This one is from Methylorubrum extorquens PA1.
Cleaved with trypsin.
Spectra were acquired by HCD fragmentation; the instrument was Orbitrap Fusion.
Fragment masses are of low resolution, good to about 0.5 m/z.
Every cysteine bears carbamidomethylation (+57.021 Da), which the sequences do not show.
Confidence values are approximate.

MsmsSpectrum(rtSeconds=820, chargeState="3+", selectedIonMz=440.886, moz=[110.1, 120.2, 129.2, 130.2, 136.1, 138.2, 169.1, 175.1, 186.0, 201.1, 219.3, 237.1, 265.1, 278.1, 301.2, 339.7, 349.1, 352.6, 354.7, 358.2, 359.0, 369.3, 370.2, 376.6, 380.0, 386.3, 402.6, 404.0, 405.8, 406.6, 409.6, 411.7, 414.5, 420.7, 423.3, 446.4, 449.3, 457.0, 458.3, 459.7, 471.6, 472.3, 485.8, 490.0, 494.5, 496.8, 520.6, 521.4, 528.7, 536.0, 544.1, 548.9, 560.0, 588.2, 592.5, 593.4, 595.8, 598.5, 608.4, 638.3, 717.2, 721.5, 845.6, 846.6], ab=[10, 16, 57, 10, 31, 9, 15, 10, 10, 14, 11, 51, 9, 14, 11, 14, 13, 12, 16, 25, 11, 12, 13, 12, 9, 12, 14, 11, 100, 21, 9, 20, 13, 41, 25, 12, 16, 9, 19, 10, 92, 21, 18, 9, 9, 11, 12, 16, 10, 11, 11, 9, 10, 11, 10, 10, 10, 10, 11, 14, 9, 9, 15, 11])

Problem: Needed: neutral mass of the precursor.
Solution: The neutral mass is 1319.636 Da, from (m/z − 1.00728) × 3.

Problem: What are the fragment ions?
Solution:
| m/z | ion |
|---|---|
| 349.1 | y3+ +SDK |
| 423.3 | y8++ |
| 471.6 | y9++ +P |
| 528.7 | y10++ +N |
| 265.1 | b2+ +TY |
| 129.2 | y1-H2O+ |
| 237.1 | a2+ |
| 420.7 | b8-H2O++ or b8-NH3++ |
| 521.4 | y5+ or b10-H2O++ |
| 136.1 | imm(Y) |

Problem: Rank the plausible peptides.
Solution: TYNPPVKGDSDK
ID confidence: 99%

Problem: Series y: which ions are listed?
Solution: y3, y8, y9 and y10.

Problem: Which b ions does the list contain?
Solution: b2.